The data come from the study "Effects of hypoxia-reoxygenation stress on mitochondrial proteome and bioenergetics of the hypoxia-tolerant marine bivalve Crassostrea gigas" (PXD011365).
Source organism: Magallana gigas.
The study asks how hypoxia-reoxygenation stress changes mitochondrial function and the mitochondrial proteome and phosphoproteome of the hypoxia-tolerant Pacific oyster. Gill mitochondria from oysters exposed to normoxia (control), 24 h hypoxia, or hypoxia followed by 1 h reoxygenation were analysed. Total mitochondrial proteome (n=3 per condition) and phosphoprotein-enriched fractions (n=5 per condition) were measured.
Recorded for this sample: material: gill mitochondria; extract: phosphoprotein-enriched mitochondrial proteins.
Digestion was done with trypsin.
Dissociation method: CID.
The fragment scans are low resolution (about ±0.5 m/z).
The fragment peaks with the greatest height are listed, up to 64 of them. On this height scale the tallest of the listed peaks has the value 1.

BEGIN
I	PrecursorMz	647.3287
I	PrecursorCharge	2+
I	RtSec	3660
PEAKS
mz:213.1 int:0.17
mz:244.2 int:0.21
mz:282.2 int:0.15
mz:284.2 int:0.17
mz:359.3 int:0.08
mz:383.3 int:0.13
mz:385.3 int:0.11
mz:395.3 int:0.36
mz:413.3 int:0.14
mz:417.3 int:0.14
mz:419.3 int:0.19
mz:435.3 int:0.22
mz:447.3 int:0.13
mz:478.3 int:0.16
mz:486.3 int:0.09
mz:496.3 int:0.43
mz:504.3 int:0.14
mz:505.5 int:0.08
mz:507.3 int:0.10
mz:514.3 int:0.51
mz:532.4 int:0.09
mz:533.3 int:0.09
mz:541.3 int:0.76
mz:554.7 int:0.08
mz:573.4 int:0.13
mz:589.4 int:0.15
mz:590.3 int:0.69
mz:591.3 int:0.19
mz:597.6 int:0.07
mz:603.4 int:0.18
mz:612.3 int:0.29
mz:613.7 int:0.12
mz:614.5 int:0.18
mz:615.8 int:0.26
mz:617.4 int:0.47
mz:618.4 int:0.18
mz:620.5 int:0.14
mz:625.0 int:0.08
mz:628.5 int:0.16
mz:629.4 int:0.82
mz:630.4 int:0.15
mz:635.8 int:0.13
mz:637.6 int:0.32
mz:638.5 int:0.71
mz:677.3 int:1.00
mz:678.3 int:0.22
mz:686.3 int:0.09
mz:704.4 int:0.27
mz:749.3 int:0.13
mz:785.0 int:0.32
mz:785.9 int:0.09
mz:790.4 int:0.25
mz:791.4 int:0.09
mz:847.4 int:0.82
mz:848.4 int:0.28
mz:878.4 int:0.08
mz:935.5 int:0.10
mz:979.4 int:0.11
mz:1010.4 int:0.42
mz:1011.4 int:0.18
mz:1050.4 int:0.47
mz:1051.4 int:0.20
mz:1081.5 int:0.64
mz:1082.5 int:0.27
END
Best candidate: LVAYGISGC(+71.04)DPK
Assignment confidence: fairly high
Modified residues: propionamide on C9; Molecular formula: C57H92N14O18S; Calculated mass: 1292.6435 Da; Error: -0.5 ppm; Share of listed intensity explained: 61%; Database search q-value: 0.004; Observed mass: 1292.643 Da; Order taken from the database: L1-V2, P11-K12
Peaks accounted for:
b(2): 213.1
y(2): 244.2
b(3): 284.2
y(3): 359.3
a(4): 419.3
b(4): 447.3
b(5)-H2O: 486.3
b(5): 504.3
y(9)++: 505.5
y(4): 533.3
y(10)++: 541.3
a(6): 589.4
y(5): 590.3
y(5) M+1: 591.3
b(6): 617.4
b(6) M+1: 618.4
parent-H2O++: 638.5
y(6): 677.3
y(6) M+1: 678.3
b(7)-H2O: 686.3
b(7): 704.4
y(7): 790.4
y(7) M+1: 791.4
y(8): 847.4
y(8) M+1: 848.4
b(9): 935.5
y(9): 1010.4
y(9) M+1: 1011.4
b(10): 1050.4
b(10) M+1: 1051.4
y(10): 1081.5
y(10) M+1: 1082.5